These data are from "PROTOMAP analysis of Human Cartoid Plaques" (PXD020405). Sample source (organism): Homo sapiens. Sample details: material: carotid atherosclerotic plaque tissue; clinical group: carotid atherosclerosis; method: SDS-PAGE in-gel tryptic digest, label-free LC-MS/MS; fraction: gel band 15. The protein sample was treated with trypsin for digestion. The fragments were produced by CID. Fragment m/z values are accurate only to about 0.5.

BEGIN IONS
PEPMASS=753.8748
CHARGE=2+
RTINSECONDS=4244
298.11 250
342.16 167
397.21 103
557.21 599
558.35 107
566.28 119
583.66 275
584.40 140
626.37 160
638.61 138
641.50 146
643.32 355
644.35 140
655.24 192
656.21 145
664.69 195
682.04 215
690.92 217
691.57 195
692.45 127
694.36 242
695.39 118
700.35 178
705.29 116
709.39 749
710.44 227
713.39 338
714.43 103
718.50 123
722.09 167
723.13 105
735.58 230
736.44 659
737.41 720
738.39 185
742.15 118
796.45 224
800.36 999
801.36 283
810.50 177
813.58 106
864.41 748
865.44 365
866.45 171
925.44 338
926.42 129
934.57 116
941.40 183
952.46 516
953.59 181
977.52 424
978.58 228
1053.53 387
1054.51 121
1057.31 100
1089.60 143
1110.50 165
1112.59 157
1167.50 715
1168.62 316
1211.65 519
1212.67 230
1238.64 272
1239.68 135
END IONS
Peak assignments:
  566.28 y5
  694.36 y6 +Q
  864.41 y8 +GL
  977.52 y9 +I
  718.50 y13++
  643.32 b6
  700.35 b7 +G
  813.58 b8 +L
  941.40 b9 +Q
  626.37 b6-NH3
  796.45 b8-NH3
  644.35 b6 M+1
  695.39 y6 M+1
  865.44 y8 M+1
  978.58 y9 M+1
Best hit: AGQC[Propionamide]VIGLQM[Oxidation]GTNK (less likely)
Neutral mass: 1505.735 Da